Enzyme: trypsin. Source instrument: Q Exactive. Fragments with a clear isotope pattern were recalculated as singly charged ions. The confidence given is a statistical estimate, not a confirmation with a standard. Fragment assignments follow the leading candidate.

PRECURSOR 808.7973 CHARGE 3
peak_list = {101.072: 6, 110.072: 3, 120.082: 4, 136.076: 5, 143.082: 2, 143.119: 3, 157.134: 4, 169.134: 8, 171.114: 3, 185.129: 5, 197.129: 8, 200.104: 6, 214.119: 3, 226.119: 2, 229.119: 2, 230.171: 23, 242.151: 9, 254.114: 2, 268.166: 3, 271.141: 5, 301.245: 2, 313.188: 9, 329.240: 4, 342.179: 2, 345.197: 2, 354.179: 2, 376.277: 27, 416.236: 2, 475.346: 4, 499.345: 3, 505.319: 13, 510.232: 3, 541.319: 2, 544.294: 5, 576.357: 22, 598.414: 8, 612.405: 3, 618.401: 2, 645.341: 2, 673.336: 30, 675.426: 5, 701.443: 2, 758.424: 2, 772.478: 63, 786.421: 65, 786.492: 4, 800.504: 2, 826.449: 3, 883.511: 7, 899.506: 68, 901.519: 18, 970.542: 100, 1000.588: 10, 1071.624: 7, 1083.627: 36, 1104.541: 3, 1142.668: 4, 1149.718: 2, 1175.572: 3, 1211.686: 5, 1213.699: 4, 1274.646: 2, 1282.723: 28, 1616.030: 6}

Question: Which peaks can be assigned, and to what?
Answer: y1+ +K[TMT6plex] 376.277, y2+ +E 505.319, y3+ +A 576.357, y4+ +V 675.426, y5+ +P 772.478, y6+ +Q[Deamidated] 901.519, y7+ +V 1000.588, y8+ +A 1071.624, y9+ +A 1142.668, y10+ +A 1213.699, b1+ +[TMT6plex]-D 345.197, b2+ +A 416.236, b3+ +Q 544.294, b4+ +E 673.336, b5+ +L 786.421, b6+ +L 899.506, b7+ +A 970.542, b8+ +I 1083.627, b9+ +Q 1211.686, b10+ +A 1282.723, y6-H2O+ 883.511, a4+ 645.341, a5+ 758.424, internal AA 143.082, internal AV-CO 143.119, internal LA-CO 157.134, internal PV-CO 169.134, internal AV 171.114, internal LA 185.129, internal PV 197.129, internal AQ 200.104, internal AAA 214.119, internal VQ[Deamidated] 229.119, internal IQ 242.151, internal PVA 268.166, internal QAA 271.141, internal AIQ 313.188, internal QAAA 342.179, imm. Q 101.072, tag ion 230.171

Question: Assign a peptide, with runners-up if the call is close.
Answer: [TMT6plex]-DAQELLAIQAAAVQ[Deamidated]PVAEK[TMT6plex]
Est. probability: 0.99

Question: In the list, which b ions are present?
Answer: b1, b2, b3, b4, b5, b6, b7, b8, b9 and b10.

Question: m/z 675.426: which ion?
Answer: At m/z 675.426 the ion is y4+, which denotes the last 4 residues (VAEK), charge 1+.